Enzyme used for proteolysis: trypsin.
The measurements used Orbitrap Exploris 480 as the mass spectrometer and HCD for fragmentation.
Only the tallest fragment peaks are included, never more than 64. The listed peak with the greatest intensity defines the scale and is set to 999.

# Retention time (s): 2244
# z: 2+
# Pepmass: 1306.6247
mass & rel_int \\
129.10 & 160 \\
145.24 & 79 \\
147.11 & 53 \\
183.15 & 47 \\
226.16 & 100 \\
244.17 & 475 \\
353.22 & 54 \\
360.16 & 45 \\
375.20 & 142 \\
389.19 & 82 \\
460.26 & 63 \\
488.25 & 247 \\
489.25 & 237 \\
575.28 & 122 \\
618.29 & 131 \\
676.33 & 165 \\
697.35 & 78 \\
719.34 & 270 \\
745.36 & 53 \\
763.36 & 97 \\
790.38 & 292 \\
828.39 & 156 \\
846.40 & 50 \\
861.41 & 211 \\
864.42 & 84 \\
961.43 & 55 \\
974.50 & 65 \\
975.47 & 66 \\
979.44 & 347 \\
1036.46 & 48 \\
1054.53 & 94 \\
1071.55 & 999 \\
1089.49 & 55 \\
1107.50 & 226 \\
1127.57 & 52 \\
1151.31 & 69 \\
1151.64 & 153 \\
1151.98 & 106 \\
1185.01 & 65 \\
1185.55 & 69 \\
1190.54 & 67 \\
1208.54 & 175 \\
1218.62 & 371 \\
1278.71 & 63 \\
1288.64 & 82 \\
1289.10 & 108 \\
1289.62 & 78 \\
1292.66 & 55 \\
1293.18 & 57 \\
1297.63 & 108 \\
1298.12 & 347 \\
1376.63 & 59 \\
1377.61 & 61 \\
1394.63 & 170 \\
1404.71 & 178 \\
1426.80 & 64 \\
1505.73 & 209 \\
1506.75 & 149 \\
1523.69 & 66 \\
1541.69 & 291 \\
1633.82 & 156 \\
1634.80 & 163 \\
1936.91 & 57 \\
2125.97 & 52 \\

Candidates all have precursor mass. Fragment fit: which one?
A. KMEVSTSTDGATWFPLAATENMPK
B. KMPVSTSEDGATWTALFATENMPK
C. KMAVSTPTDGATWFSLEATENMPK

Choice A, KMEVSTSTDGATWFPLAATENMPK. Matches (b and y ions) = 27 for A, 7 for B and 7 for C.

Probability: 99%
Marked peaks: 1071.55 y_10; 244.17 y_2; 1218.62 y_11; 1298.12 prec-NH3²⁺; 979.44 b_9; 790.38 y_7; 1541.69 b_14; 719.34 y_6; 488.25 b_4; 489.25 y_4; 1107.50 b_11; 861.41 y_8; 1505.73 y_13; 1404.71 y_12; 1208.54 b_12; 1394.63 b_13; 676.33 b_6; 129.10 y_1-H2O; 1633.82 y_15; 375.20 y_3; 618.29 y_5; 575.28 b_5; 1297.63 prec-H2O²⁺; 226.16 y_2-H2O; 763.36 b_7; 1054.53 y_10-NH3; 864.42 b_8; 389.19 b_3; 1190.54 b_12-H2O; 1523.69 b_14-H2O; 974.50 y_9; 460.26 a_4; 1377.61 b_13-NH3; 1376.63 b_13-H2O; 1936.91 y_18; 1089.49 b_11-H2O; 961.43 b_9-H2O; 353.22 PLAA internal; 745.36 b_7-H2O; 147.11 y_1; 846.40 b_8-H2O; 1036.46 b_10; 360.16 MEV internal